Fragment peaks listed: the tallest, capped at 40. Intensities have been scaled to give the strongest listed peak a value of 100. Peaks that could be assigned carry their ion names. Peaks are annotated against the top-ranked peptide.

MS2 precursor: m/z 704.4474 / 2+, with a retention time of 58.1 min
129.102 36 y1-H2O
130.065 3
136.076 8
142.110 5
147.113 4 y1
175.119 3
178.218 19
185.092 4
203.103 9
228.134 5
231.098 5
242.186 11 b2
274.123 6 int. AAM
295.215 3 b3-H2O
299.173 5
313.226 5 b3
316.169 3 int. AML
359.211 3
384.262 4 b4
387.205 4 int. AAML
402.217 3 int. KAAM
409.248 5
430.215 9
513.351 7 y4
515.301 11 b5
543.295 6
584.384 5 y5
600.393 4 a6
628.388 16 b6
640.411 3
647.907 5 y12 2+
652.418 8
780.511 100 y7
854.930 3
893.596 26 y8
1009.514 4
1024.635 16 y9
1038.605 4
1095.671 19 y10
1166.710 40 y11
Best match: LKAAMLPVAPLRK
Confidence: firm, 99%
Close rivals: none in contention
Modifications: none; Share of listed intensity explained: 74%; Bonds covered: 9 of 12; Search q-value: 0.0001; Protein: Complement C1s subcomponent (C1S, H9FZ52); Location: 582-594; Precursor neutral mass: 1406.880 Da

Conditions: The material is from Macaca mulatta. Sample details: material: depleted plasma; health: cortical injury of primary motor cortex; time: 14 days after injury (before second infusion). Protease for the digest: trypsin. The spectra come from Orbitrap Fusion Lumos, and fragmentation was by HCD.